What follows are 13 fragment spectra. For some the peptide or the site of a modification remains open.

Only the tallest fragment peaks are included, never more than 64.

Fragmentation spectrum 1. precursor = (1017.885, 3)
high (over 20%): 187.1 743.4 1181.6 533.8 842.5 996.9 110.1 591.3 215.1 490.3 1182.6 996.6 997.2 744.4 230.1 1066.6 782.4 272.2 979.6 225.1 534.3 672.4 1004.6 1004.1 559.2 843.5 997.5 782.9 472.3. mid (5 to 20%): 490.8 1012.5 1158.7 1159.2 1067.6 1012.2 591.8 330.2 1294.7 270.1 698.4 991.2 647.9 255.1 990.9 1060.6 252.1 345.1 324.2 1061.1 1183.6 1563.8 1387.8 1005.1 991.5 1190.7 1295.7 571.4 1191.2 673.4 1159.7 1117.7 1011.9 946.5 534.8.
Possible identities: not identified

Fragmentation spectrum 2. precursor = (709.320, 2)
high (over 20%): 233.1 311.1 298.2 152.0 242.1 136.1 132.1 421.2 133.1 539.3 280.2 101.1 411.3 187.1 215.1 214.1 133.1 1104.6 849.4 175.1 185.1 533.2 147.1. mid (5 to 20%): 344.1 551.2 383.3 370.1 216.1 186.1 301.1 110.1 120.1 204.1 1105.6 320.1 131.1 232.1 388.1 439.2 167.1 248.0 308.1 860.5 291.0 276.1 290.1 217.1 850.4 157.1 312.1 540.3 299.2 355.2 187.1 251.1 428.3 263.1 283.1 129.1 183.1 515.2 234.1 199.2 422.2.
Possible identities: unknown

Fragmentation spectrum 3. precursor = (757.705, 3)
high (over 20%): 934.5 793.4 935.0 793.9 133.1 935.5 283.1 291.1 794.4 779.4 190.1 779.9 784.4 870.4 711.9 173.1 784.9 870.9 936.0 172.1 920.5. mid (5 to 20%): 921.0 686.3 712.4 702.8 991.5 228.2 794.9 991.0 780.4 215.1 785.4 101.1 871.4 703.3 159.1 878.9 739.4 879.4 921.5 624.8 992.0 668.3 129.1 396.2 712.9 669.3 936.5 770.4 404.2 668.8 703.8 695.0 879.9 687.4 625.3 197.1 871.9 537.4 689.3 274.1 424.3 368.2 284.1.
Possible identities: none found

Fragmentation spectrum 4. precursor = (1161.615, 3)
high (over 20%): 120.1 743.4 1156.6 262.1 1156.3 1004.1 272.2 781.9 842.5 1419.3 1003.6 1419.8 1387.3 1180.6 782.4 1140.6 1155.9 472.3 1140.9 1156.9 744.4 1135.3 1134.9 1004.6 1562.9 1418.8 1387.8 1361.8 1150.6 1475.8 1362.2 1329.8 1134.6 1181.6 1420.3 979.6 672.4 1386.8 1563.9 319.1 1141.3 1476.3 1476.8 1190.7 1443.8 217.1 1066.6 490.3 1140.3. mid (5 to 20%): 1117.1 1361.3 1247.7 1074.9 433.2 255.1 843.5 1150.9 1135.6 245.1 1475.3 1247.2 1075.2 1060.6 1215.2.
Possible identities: no confident match

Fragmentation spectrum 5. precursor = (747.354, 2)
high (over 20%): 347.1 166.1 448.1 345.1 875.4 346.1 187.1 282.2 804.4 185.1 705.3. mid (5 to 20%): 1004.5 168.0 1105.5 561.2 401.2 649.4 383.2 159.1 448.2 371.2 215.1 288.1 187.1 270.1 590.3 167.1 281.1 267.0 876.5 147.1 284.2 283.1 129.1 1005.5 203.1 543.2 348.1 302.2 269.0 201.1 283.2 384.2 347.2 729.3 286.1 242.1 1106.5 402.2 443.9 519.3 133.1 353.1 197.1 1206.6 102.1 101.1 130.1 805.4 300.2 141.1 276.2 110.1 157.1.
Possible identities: no confident match

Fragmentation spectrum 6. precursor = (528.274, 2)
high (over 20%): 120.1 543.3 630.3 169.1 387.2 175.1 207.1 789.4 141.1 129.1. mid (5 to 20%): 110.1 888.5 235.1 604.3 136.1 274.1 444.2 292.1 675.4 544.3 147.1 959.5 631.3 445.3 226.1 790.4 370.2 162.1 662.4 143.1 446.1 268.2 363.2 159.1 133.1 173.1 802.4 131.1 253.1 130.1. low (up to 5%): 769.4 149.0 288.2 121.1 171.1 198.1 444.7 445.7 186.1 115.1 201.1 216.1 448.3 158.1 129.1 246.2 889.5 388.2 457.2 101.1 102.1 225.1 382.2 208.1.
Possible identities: no reliable match

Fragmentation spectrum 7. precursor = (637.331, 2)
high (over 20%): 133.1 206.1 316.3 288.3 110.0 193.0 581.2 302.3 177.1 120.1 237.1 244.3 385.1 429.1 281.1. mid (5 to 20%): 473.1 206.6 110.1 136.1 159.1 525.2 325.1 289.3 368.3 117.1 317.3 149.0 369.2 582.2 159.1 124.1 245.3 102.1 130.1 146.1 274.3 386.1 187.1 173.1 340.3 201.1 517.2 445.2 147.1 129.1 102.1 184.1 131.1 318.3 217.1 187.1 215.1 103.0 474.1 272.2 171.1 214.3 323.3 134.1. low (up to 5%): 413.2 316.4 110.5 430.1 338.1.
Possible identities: unidentified

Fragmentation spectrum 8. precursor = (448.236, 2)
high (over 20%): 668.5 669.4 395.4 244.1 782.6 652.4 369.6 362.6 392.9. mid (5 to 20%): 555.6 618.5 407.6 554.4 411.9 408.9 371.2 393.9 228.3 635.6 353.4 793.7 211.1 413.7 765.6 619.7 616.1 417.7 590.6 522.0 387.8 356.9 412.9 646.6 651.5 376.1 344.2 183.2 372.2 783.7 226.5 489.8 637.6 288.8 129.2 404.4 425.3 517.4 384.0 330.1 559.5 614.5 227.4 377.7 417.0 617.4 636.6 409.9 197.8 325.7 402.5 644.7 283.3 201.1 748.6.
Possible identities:
  KPS[Phospho]PKEK isolated at M+2: 85%
Cleavages seen: 4 of 6; Order not fixed by the main ion series: S3-P4, E6-K7
Peak identities: 404.4 y3; 668.5 y5; 765.6 y6; 618.5 b5; 669.4 y5 13C

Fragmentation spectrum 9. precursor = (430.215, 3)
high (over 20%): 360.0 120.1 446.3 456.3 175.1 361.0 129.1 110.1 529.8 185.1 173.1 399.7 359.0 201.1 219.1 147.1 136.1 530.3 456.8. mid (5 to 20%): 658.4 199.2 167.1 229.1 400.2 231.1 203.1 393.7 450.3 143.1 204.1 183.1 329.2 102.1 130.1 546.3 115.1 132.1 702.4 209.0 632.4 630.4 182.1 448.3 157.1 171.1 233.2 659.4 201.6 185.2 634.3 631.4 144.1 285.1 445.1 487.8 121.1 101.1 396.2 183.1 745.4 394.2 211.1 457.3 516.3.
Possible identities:
  LDMKPFVT[Phospho]AGK isolated at M+2: 99%
Cleavages seen: 6 of 10; Order not fixed by the main ion series: L1-D2, F6-V7, T8-G10
Peak identities: 147.1 y1; 456.3 y4; 702.4 y6; 400.2 y7^2; 529.8 y9^2; 229.1 b2; 360.0 b3; 129.1 y1-18; 211.1 b2-18; 201.1 a2; 120.1 immonium F

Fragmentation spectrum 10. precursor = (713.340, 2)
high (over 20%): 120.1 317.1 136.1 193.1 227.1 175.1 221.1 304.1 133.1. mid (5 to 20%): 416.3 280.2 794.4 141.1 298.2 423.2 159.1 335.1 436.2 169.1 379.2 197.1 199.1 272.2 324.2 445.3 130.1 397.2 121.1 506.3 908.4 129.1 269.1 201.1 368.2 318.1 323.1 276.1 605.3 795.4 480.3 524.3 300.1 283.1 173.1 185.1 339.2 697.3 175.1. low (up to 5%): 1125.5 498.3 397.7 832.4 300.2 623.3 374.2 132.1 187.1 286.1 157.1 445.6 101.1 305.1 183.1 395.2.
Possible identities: not identified

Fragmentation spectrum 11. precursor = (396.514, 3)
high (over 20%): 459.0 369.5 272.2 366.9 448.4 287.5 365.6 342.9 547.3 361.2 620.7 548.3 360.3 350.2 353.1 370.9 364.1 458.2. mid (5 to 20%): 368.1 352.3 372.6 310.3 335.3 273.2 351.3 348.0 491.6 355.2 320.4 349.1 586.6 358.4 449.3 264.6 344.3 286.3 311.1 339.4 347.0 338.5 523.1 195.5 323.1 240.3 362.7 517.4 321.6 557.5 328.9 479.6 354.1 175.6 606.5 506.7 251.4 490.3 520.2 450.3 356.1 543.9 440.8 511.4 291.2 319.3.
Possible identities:
  S[Phospho]WREVIC[Carbamidomethyl]R isolated at M+2: 90%
Cleavages seen: 3 of 7; Order not fixed by the main ion series: S1-E4, C7-R8
Peak identities: 335.3 y2; 448.4 y3; 547.3 y4; 320.4 b4^2; 369.5 b5^2; 449.3 y3 13C

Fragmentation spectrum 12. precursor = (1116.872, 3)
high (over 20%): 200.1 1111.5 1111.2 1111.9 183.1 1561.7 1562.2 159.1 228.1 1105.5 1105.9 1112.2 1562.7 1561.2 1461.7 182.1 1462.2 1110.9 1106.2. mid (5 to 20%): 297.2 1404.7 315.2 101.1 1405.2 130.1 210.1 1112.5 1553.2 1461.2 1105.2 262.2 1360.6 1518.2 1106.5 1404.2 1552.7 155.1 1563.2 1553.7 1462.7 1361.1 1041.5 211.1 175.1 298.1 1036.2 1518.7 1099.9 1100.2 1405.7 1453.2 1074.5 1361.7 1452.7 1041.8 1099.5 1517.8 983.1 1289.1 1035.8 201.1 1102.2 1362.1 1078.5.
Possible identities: unassigned

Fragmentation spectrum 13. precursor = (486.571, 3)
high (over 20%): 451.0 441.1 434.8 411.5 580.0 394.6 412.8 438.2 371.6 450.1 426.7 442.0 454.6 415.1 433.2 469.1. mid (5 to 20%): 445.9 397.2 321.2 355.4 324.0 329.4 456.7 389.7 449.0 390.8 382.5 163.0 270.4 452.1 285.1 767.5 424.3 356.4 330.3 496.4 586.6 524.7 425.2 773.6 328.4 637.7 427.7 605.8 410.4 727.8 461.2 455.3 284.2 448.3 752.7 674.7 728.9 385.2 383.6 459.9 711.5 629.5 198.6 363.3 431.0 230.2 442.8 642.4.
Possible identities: unassigned

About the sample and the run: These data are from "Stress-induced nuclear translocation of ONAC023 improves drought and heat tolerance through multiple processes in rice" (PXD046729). Source organism: Oryza sativa. Which instrument? LTQ Orbitrap Velos. Fragment m/z values are accurate only to about 0.5.